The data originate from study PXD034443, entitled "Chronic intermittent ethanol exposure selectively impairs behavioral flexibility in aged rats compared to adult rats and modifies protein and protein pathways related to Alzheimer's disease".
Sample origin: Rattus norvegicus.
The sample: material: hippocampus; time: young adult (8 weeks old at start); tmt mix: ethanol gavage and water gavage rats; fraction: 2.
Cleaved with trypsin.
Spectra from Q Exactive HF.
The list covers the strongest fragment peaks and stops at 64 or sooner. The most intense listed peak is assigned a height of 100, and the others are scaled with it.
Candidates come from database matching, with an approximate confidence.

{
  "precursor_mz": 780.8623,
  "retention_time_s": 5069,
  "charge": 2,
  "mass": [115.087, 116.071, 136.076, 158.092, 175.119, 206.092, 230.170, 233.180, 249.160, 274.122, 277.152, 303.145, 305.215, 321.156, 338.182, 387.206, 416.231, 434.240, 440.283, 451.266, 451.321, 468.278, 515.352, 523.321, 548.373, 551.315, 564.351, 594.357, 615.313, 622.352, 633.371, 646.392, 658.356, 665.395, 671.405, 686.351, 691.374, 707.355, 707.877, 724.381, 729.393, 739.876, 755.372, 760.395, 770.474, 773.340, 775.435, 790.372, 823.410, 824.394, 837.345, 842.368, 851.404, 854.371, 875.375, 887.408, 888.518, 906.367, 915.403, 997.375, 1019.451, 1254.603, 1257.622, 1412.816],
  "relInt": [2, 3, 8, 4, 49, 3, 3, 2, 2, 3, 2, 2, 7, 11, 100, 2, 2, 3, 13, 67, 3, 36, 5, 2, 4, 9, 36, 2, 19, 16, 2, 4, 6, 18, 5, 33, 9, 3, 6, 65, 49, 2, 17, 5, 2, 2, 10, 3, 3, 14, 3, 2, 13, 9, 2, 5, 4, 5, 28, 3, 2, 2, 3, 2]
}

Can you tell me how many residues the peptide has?
Number of residues: 9.

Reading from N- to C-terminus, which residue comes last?
That is arginine (R).

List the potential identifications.
(+304.21)-YM(+15.99)AC(+47.98)C(+57.02)LLYR, probability 90%

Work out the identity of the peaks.
175.119 [y1] | 338.182 [y2] | 451.266 [y3] | 564.351 [y4] | 724.381 [y5] | 875.375 [y6] | 468.278 [b1] | 615.313 [b2] | 686.351 [b3] | 837.345 [b4] | 997.375 [b5] | 158.092 [y1-NH3] | 321.156 [y2-NH3] | 434.240 [y3-NH3] | 707.355 [y5-NH3] | 551.315 [b2-CH4SO] | 622.352 [b3-CH4SO] | 440.283 [a1] | 658.356 [a3] | 249.160 [int LY-CO] | 274.122 [int C(+57.02)L] | 277.152 [int LY] | 387.206 [int C(+57.02)LL] | 136.076 [immonium Y] | 305.215 [intact tag]

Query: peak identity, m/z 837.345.
m/z 837.345: b4, the first 4 residues (YMAC), charge 1+.

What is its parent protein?
Tubulin alpha-1A chain (Tuba1a, P68370), residues 312 to 320 (shared; other genes: 6).

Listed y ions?
y1, y2, y3, y4, y5 and y6.